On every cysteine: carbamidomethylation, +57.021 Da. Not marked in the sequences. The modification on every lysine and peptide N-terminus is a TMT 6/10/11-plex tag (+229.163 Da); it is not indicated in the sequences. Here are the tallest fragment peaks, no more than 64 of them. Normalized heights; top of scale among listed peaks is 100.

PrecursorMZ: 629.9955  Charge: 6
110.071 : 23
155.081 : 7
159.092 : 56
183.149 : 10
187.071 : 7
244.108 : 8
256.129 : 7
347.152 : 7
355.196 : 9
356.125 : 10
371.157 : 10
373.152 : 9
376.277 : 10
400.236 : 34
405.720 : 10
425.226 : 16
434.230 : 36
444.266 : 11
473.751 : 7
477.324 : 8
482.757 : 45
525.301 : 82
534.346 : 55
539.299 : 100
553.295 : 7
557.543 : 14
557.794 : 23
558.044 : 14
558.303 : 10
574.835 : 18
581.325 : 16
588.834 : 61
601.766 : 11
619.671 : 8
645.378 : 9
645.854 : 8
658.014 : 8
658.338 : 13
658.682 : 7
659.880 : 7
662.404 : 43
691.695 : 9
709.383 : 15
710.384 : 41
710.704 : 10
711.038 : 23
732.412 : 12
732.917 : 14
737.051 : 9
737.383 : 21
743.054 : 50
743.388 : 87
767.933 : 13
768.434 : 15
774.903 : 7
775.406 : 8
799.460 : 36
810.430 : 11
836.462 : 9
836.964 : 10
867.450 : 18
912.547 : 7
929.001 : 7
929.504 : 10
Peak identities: 110.07 [imm(H)], 155.08 [GP internal], 159.09 [imm(W)], 187.07 [GE internal], 244.11 [WG internal], 256.13 [TGP internal], 355.20 [b(4)++], 371.16 [PGTN[+0.9840] internal], 373.15 [WGE internal], 376.28 [y(1)], 400.24 [y(5)++], 405.72 [b(5)++], 425.23 [b(6)-H2O++], 434.23 [b(6)++], 444.27 [b(2)], 473.75 [b(7)-H2O++], 477.32 [y(2)], 482.76 [b(7)++], 534.35 [y(3)], 539.30 [b(8)++], 581.33 [b(3)], 588.83 [b(9)++], 619.67 [y(14)+++], 645.38 [y(4)-NH3], 658.01 [y(15)+++], 662.40 [y(4)], 691.70 [y(16)+++], 709.38 [b(4)], 710.38 [b(11)++], 710.70 [y(17)+++], 711.04 [y(17)+++ 13C], 732.41 [y(10)++], 732.92 [y(10)++ 13C], 743.05 [y(18)+++], 743.39 [y(18)+++ 13C], 767.93 [y(11)++], 768.43 [y(11)++ 13C], 774.90 [b(12)++], 775.41 [b(12)++ 13C], 799.46 [y(5)], 810.43 [b(5)], 836.46 [y(12)++], 836.96 [y(12)++ 13C], 867.45 [b(6)], 912.55 [y(6)], 929.00 [y(14)++], 929.50 [y(14)++ 13C]
Candidate peptides:
- VDHQTGPIVWGEPGTN[+0.9840]GQHAFYQLIHQGTK (0.95)
Formula: C165[13C]8H258N44[15N]2O49
Calculated monoisotopic mass: 3773.9320 Da
Cleavages seen: 23 of 29
Residues whose order the peaks leave open: V1-D2, W10-G11, G17-Q18, F21-L24

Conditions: Source species: Homo sapiens. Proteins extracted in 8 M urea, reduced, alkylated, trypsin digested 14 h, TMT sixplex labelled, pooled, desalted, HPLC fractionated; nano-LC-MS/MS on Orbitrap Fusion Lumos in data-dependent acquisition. Sample details: material: cultured cells. The enzyme used for digestion was trypsin. Acquired on Orbitrap Fusion Lumos with HCD.